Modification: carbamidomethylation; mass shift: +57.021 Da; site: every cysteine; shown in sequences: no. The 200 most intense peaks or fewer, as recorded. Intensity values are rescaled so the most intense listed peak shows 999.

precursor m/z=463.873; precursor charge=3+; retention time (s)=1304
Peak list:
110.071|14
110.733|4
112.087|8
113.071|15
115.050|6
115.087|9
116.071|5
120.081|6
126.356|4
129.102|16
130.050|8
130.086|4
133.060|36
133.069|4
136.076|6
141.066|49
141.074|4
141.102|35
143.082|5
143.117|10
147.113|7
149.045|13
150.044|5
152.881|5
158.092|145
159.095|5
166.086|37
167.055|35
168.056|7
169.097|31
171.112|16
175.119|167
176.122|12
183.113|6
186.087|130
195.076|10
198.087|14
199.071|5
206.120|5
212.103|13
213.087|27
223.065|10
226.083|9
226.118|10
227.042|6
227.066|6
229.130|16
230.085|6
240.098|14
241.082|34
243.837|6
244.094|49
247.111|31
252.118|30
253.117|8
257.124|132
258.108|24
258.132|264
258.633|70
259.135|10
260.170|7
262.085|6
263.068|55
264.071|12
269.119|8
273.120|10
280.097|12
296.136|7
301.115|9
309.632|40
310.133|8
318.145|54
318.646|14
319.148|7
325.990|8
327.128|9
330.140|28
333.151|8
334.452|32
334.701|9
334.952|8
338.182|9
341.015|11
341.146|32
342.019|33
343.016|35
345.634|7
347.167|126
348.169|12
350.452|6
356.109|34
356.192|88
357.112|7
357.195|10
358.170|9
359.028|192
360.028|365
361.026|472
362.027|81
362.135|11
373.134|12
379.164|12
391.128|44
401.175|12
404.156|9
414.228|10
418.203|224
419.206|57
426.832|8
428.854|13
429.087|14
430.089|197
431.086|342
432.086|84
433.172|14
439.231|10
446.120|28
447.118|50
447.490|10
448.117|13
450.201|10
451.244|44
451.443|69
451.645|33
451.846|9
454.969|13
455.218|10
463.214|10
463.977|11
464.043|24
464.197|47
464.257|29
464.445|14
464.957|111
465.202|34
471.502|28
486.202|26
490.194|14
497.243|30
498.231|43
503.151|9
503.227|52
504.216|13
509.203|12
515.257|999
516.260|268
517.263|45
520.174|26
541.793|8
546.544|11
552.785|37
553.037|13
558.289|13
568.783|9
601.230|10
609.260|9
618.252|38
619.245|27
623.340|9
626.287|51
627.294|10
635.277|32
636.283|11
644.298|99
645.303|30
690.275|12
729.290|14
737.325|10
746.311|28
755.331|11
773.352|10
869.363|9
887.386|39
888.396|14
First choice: NAAVM(+15.99)DQEPAGDR (confident)
PTMs: oxidation on M5
Chemical formula: C54H88N18O23S
Matched intensity: 53%
Measured neutral mass: 1388.597 Da
Order taken from the database: N1-A2, G11-D12
Annotation:
175.119,y1+
347.167,y3+
418.203,y4+
515.257,y5+
258.132,y5++
644.298,y6+
887.386,y8+
186.087,b2+
257.124,b3+
356.192,b4+
503.227,b5+
618.252,b6+
746.311,b7+
273.120,y2-NH3+
330.140,y3-NH3+
401.175,y4-NH3+
497.243,y5-H2O+
498.231,y5-NH3+
626.287,y6-H2O+
755.331,y7-NH3+
509.203,y9-NH3++
240.098,b3-NH3+
338.182,b4-H2O+
439.231,b5-CH4SO+
486.202,b5-NH3+
601.230,b6-NH3+
729.290,b7-NH3+
158.092,a2+
229.130,a3+
115.087,AA-CO internal
141.102,PA-CO internal
143.082,AA internal
143.117,AV-CO internal
169.097,PA internal
171.112,AV internal
226.118,PAG internal
244.094,DQ internal
247.111,VM(+15.99) internal
258.108,QE internal
263.068,M(+15.99)D internal
318.145,AVM(+15.99) internal
341.146,PAGD internal
362.135,VM(+15.99)D internal
373.134,DQE internal
391.128,M(+15.99)DQ internal
433.172,AVM(+15.99)D internal
490.194,VM(+15.99)DQ internal
112.087,imm. R-NH3
159.095,a2+ isotope
176.122,y1+ isotope
258.633,y5++ isotope
259.135,y5++ 2nd isotope
264.071,M(+15.99)D internal isotope
319.148,AVM(+15.99) internal isotope
348.169,y3+ isotope
357.195,b4+ isotope
419.206,y4+ isotope
516.260,y5+ isotope
517.263,y5+ 2nd isotope
627.294,y6-H2O+ isotope
645.303,y6+ isotope
888.396,y8+ isotope

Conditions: Taxonomy: Homo sapiens. The protein sample was treated with trypsin for digestion. Frag. method: HCD.